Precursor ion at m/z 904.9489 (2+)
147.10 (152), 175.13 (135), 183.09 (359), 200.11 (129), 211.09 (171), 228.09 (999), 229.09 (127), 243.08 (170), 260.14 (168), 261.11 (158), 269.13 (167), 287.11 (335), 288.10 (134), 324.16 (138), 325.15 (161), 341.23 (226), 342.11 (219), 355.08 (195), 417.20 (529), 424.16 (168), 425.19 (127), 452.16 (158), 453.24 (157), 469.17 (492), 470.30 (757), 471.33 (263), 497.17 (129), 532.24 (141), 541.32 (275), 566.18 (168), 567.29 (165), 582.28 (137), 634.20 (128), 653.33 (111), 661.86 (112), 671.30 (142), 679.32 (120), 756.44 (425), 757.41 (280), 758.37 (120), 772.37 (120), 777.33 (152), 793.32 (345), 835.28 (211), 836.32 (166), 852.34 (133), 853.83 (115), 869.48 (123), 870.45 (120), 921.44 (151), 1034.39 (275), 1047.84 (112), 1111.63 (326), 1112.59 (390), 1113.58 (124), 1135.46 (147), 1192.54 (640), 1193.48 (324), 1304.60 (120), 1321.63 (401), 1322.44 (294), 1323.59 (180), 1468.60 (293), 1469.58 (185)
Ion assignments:
y1 +R: 175.13
y4 +NGA: 417.20
y5 +D: 532.24
y6 +F: 679.32
y7 +N: 793.32
y9 +QL: 1034.39
y10 +T: 1135.46
y11 +G: 1192.54
y12 +E: 1321.63
y13 +F: 1468.60
b2 +LN: 228.09
b3 +I: 341.23
y12-NH3: 1304.60
b2-NH3: 211.09
b3-NH3: 324.16
b4-H2O: 470.30
b10-H2O: 1112.59
a2: 200.11
b4-H2O 13C: 471.33
b10-H2O 13C: 1113.58
y11 13C: 1193.48
y12 13C: 1322.44
y13 13C: 1469.58
ID: LNIFEGTQLNFDNGAR
Reliability: 0.99
Formula: C79H121N23O26
Share of listed intensity explained: 49%
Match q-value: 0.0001
Source protein: Hemolysin-type calcium-binding region (Tery_0424, Q119E0)
Residues: 586-601
Protein's organism: Trichodesmium erythraeum
Measured neutral mass: 1807.883 Da

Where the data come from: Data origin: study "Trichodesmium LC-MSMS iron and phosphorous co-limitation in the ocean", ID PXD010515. Sample from Trichodesmium erythraeum IMS101. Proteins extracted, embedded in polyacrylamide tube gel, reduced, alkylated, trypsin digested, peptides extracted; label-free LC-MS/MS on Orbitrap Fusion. The digest was prepared with trypsin. The spectra were recorded on Orbitrap Fusion. Low-resolution MS/MS; allow 0.5 m/z on fragment masses.